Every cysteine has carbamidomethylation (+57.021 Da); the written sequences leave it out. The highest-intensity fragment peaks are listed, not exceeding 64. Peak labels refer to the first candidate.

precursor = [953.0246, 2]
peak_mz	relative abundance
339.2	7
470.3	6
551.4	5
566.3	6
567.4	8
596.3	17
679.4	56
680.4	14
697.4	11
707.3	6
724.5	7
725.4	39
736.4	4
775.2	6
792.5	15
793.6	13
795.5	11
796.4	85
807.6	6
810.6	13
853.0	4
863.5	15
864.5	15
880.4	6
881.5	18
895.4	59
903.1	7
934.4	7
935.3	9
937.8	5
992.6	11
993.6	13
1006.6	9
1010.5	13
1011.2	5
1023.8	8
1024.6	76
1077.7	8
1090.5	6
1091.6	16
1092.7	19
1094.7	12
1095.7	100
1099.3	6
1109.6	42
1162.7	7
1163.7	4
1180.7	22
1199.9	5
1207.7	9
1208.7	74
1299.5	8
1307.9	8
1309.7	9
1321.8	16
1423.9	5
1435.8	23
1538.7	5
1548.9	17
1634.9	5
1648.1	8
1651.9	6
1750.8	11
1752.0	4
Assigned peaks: y5 at 596.3, y6 at 725.4, y7 at 796.4, y8 at 895.4, y9 at 1024.6, y10 at 1095.7, y11 at 1208.7, y12 at 1321.8, y13 at 1435.8, y14 at 1548.9, y14^2+ at 775.2, y15 at 1648.1, b4 at 470.3, b6 at 697.4, b7 at 810.6, b8 at 881.5, b9 at 1010.5, b10 at 1109.6, b11 at 1180.7, b12 at 1309.7, b13 at 1423.9, b14 at 1538.7, b15 at 1651.9, b16 at 1750.8, y6-H2O at 707.3, y9-H2O at 1006.6, y10-H2O at 1077.7, b3-H2O at 339.2, b5-H2O at 566.3, b5-NH3 at 567.4, b6-H2O at 679.4, b7-H2O at 792.5, b8-H2O at 863.5, b9-H2O at 992.6, b9-NH3 at 993.6, b10-H2O at 1091.6, b10-NH3 at 1092.7, b11-H2O at 1162.7, b15-NH3 at 1634.9, b16 M+1 at 1752.0
Candidate sequences:
1. EQVLNLLAEVAENDIVK[Label:13C(6)15N(2)], 99%
Modified residues: a heavy SILAC label on K17
Matched intensity: 83%
Neutral mass: 1904.035 Da

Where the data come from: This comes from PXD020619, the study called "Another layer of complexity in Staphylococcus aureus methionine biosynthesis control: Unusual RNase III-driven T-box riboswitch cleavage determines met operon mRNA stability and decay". Organism: Staphylococcus aureus subsp. aureus str. Newman. Sample conditions: strain: Newman; material: cells; medium: chemically defined medium without methionine; treatment: methionine addition after methionine deprivation; dose: 10 mM methionine. The digest was prepared with trypsin. Fragment m/z values are accurate only to about 0.5.